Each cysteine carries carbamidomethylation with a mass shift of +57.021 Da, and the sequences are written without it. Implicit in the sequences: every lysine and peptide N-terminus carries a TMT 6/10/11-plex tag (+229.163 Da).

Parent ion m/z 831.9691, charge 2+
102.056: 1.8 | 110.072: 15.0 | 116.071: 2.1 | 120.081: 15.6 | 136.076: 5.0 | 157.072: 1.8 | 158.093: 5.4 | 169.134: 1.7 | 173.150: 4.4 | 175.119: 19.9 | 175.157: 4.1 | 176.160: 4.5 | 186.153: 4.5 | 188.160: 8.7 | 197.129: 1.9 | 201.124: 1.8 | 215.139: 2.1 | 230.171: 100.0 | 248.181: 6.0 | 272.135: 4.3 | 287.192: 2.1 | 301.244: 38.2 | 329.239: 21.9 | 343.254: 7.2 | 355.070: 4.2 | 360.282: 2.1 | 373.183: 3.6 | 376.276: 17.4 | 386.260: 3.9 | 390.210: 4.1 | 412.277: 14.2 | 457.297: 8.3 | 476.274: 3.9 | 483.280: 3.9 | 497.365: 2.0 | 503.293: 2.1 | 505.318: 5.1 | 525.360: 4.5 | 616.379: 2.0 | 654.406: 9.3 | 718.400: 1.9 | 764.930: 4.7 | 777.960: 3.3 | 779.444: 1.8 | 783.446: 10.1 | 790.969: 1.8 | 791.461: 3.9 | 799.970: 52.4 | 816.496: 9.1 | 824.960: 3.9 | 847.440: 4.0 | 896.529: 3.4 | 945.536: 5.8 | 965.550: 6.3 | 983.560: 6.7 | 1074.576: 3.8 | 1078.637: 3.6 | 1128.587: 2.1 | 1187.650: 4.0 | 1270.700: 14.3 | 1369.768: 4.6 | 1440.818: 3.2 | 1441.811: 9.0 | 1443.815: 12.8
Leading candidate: VM[+15.9949]LEELSLLTNR (prob. 0.99)
Mods: oxidation on M2
Formula: C69[13C]4H128N17[15N]O23S
Calculated monoisotopic mass: 1661.9225 Da
Precursor mass error: +0.7 ppm
Bond coverage: 9 of 11
Termini: one end was not made by the enzyme
Order taken from the database: L6-S7, T10-N11
Matched peaks:
| m/z | ion |
|---|---|
| 230.171 | tag ion |
| 799.970 | precursor-CH4SO 2+ |
| 301.244 | a1 |
| 329.239 | b1 |
| 175.119 | y1 |
| 1270.700 | y11-CH4SO |
| 412.277 | b2-CH4SO |
| 783.446 | b5-CH4SO |
| 654.406 | b4-CH4SO |
| 816.496 | y7 |
| 983.560 | b7-CH4SO |
| 945.536 | y8 |
| 158.093 | y1-NH3 |
| 525.360 | b3-CH4SO |
| 272.135 | y2-NH3 |
| 390.210 | y3 |
| 1187.650 | y10 |
| 847.440 | b5 |
| 476.274 | b2 |
| 1074.576 | y9 |
| 373.183 | y3-NH3 |
| 896.529 | b6-CH4SO |
| 503.293 | y4 |
| 616.379 | y5 |
| 718.400 | b4 |
| 102.056 | immonium E |

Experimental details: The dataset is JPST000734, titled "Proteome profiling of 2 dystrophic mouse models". The sample under study is from Mus musculus. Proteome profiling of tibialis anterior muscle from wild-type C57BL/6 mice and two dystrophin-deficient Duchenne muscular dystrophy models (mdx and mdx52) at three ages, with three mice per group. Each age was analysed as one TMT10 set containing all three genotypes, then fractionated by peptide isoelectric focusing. Recorded for this sample: strain: C57BL/6 background; material: tibialis anterior muscle; health: mixed: healthy and Duchenne muscular dystrophy models; time: 16 weeks of age; multiplexed genotypes: wild type, mdx, mdx52 (3 mice each); fraction: IEF fraction 50. Peptides were generated by digestion with trypsin. MS2 spectra: HCD, acquired on Q Exactive.